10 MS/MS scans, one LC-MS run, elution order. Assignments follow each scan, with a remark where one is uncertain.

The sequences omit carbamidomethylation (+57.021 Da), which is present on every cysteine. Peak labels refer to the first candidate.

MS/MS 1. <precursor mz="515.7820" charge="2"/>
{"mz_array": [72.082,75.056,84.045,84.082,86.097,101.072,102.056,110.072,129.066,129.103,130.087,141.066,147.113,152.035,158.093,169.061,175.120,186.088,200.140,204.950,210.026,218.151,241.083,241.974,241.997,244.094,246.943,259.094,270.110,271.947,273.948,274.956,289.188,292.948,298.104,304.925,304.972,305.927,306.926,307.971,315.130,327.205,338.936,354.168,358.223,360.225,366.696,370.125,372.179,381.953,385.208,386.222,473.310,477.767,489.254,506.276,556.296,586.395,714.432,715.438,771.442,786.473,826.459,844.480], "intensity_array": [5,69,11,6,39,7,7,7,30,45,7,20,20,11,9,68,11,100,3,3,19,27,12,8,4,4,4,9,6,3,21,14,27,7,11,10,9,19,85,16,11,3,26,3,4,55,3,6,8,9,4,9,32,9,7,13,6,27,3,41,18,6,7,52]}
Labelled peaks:
147.11	y1
218.15	y2
289.19	y3
360.23	y4
473.31	y5
586.40	y6
715.44	y7
358.22	y7(2+)
844.48	y8
186.09	b2
315.13	b3
129.10	y1-H2O
130.09	y1-NH3
200.14	y2-H2O
477.77	y9-H2O(2+)
169.06	b2-NH3
298.10	b3-NH3
158.09	a2
506.28	precursor-H2O(2+)
241.08	int(EE-H2O)
259.09	int(EE)
327.21	int(IAAA)
354.17	int(EEL-H2O)
372.18	int(EEL)
84.05	imm(E-H2O)
84.08	imm(K-NH3)
86.10	imm(L/I)
101.07	imm(Q)
102.06	imm(E)
Suggested sequence: GQEELIAAAK picked at isotope +1
P(correct): 99%
Close rivals: none
Chemical formula: C44H76N12O16 | Calculated mass: 1028.5502 Da | Neutral mass: 1029.549 Da (M+1 peak)

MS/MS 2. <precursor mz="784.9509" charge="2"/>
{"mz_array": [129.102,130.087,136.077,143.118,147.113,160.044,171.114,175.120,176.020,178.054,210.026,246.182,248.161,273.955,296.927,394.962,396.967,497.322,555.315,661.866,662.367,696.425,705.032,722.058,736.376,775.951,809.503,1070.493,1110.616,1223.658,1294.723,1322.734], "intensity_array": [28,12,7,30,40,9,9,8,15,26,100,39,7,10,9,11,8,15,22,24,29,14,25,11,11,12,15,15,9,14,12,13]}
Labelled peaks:
147.11	y1
246.18	y2
497.32	b4
696.43	b6
809.50	b7
555.32	b10(2+)
1223.66	b11
1322.73	b12
661.87	b12(2+)
129.10	y1-H2O
130.09	y1-NH3
1294.72	a12
775.95	precursor-NH3(2+)
662.37	b12(2+) M+1
Suggested sequence: RQVIAQIGNENVVK picked at isotope +1
P(correct): 99%
Close rivals: none
Chemical formula: C67H118N22O21 | Calculated mass: 1566.8842 Da | Neutral mass: 1567.887 Da (M+1 peak)

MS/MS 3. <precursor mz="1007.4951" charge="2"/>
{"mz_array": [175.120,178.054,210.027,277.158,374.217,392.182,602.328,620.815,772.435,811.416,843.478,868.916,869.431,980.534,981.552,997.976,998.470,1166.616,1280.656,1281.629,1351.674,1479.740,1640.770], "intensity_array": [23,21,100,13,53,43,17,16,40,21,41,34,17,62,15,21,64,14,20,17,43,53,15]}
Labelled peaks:
175.12	y1
374.22	y3
602.33	y5
772.44	y7
843.48	y8
980.53	y9
1280.66	y12
1351.67	y13
1479.74	y15
811.42	y17(2+)
868.92	y18(2+)
277.16	b2
392.18	b3
997.98	precursor-H2O(2+)
998.47	precursor-NH3(2+)
Suggested sequence: LYDAAGAADNAHAGLLDAQR picked at isotope +1
P(correct): 99%
Close rivals: none
Chemical formula: C85H133N27O30 | Calculated mass: 2011.9712 Da | Neutral mass: 2012.976 Da (M+1 peak)

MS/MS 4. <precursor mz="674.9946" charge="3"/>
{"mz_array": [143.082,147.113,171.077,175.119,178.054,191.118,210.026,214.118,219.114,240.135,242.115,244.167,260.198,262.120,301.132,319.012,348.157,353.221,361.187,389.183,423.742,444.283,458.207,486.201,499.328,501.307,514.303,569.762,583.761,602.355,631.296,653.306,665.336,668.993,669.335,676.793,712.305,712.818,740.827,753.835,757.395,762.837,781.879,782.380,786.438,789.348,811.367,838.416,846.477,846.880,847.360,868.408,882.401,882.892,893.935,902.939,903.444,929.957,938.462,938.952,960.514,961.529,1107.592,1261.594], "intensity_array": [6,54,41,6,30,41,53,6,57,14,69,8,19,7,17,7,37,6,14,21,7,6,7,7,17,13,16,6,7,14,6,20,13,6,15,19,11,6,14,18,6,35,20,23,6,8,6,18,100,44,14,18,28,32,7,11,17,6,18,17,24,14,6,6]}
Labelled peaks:
147.11	y1
260.20	y2
499.33	y5
786.44	y8
653.31	y13(2+)
781.88	y16(2+)
838.42	y17(2+)
902.94	y18(2+)
938.46	y19(2+)
219.11	b2
348.16	b3
893.94	y18-H2O(2+)
191.12	a2
668.99	precursor-H2O(3+)
240.14	int(PAA)
353.22	int(PAAL)
782.38	y16(2+) M+1
903.44	y18(2+) M+1
Suggested sequence: FAELGTVPSPEADATPAALK, carrying a calcium ion in place of two protons (+37.947 Da) at an undetermined site
P(correct): 40%
Close rivals: none
Neutral mass: 2021.962 Da

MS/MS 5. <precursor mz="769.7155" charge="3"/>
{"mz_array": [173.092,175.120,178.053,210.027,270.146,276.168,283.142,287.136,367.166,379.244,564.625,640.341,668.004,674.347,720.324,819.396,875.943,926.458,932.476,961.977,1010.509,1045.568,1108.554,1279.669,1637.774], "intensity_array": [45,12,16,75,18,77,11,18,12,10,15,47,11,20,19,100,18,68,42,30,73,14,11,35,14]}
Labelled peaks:
175.12	y1
276.17	y2
720.32	y6
819.40	y7
932.48	y8
1045.57	y9
1279.67	y11
640.34	y11(2+)
1637.77	y15
875.94	y16(2+)
926.46	y17(2+)
961.98	y18(2+)
1010.51	y19(2+)
173.09	b2
287.14	b3
367.17	b4-NH3
270.15	int(PAT)
283.14	int(ANP)
Suggested sequence: TANPATLGDDAPHLLVVDDDTR picked at isotope +1
P(correct): 99%
Close rivals: none
Chemical formula: C97H156N28O37 | Calculated mass: 2305.1186 Da | Neutral mass: 2306.125 Da (M+1 peak)

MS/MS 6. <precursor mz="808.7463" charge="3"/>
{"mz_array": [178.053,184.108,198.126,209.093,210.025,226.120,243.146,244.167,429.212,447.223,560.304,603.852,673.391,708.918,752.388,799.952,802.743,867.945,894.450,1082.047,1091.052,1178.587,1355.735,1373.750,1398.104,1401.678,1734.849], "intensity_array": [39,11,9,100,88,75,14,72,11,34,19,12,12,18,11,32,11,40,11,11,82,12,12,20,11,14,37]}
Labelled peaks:
447.22	y4
560.30	y5
673.39	y6
1401.68	y13
1734.85	y16
867.95	y16(2+)
1091.05	y20(2+)
243.15	b2
429.21	y4-H2O
1082.05	y20-H2O(2+)
226.12	b2-NH3
802.74	precursor-NH3(3+)
Suggested sequence: NKPTFTPHVDDGDNVIIINADK picked at isotope +1
P(correct): 90%
Close rivals: none
Chemical formula: C106H167N29O36 | Calculated mass: 2422.2129 Da | Neutral mass: 2423.217 Da (M+1 peak)

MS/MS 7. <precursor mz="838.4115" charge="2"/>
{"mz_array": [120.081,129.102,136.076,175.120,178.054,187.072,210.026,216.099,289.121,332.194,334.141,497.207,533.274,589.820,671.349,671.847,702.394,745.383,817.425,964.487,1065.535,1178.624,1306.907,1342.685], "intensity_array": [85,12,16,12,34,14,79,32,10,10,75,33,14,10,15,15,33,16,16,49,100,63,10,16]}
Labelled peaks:
175.12	y1
702.39	y6
817.43	y7
964.49	y8
1065.54	y9
533.27	y9(2+)
1178.62	y10
589.82	y10(2+)
671.35	y11(2+)
187.07	b2
334.14	b3
497.21	b4
120.08	imm(F)
136.08	imm(Y)
671.85	y11(2+) M+1
Suggested sequence: DAFYLTFDNKEVGR picked at isotope +1
P(correct): 99%
Close rivals: none
Chemical formula: C76H111N19O24 | Calculated mass: 1673.8049 Da | Neutral mass: 1674.808 Da (M+1 peak)

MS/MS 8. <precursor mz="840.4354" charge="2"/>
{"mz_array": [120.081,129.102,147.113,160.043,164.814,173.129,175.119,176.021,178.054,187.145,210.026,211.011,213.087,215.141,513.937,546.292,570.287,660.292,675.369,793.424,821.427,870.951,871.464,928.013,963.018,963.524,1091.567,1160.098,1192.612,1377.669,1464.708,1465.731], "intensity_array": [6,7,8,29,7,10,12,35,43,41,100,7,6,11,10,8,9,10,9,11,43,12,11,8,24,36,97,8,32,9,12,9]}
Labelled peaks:
175.12	y1
675.37	y5
1091.57	y9
546.29	y9(2+)
1192.61	y10
1377.67	y12
1464.71	y13
215.14	b2
570.29	b6-H2O
187.15	a2
120.08	imm(F)
Suggested sequence: TLSGQTPTAFWNSIR picked at isotope +1
P(correct): 80%
Close rivals: none
Neutral mass: 1678.856 Da (M+1 peak)

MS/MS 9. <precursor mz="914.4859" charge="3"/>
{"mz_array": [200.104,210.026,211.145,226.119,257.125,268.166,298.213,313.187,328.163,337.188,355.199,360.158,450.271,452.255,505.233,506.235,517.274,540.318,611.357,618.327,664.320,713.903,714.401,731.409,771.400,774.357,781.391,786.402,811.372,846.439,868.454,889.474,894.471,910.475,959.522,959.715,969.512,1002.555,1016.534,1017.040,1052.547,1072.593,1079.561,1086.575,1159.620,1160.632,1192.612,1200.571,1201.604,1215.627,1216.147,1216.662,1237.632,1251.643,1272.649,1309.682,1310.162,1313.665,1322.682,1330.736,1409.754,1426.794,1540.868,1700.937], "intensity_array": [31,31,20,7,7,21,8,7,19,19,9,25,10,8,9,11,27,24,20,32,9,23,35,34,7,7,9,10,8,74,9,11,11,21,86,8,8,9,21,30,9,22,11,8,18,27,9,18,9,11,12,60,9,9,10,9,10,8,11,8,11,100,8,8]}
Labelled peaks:
517.27	y5
618.33	y6
731.41	y7
846.44	y8
959.52	y9
1072.59	y10
1159.62	y11
1216.66	y12
1426.79	y14
713.90	y14(2+)
200.10	b3
328.16	b4
540.32	b6
611.36	b7
868.45	b10
969.51	b11
1200.57	b13
1313.67	b14
1409.75	y14-NH3
211.15	int(LP)
268.17	int(PLG)
313.19	int(AQI)
355.20	int(PLGS)
714.40	y14(2+) M+1
1160.63	y11 M+1
Suggested sequence: GAAQIVAGEATACLPLGSLIDLTAEAAR picked at isotope +2
P(correct): 99%
Close rivals: none
Chemical formula: C117H199N33O40S | Calculated mass: 2738.4273 Da | Neutral mass: 2740.436 Da (M+2 peak)

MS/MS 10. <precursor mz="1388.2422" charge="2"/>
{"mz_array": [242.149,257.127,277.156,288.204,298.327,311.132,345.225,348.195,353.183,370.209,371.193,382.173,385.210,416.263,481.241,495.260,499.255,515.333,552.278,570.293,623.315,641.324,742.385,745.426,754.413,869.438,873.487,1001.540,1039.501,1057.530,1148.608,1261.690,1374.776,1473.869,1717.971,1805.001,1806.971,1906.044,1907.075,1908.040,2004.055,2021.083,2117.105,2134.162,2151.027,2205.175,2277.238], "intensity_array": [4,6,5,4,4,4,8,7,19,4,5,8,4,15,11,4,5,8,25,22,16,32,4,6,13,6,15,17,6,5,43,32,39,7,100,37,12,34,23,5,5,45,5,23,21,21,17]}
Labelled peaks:
288.20	y2
345.23	y3
416.26	y4
515.33	y5
745.43	y7
873.49	y8
1001.54	y9
1148.61	y10
1261.69	y11
1374.78	y12
1717.97	y15
1805.00	y16
1906.04	y17
2021.08	y18
2134.16	y19
2205.18	y20
371.19	b3
499.26	b4
570.29	b5
641.32	b6
754.41	b7
869.44	b8
1057.53	b10
2004.06	y18-NH3
2117.11	y19-NH3
353.18	b3-H2O
481.24	b4-H2O
552.28	b5-H2O
623.32	b6-H2O
1039.50	b10-H2O
242.15	int(LQ)
257.13	int(QQ)
370.21	int(LQQ)
Suggested sequence: ELQQAALDTSPFVLIFQQTEVAGLR picked at isotope +1
P(correct): 99%
Close rivals: none
Chemical formula: C125H200N32O39 | Calculated mass: 2773.4650 Da | Neutral mass: 2774.470 Da (M+1 peak)

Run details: Proteins were proteolysed with trypsin. Instrument = Q Exactive.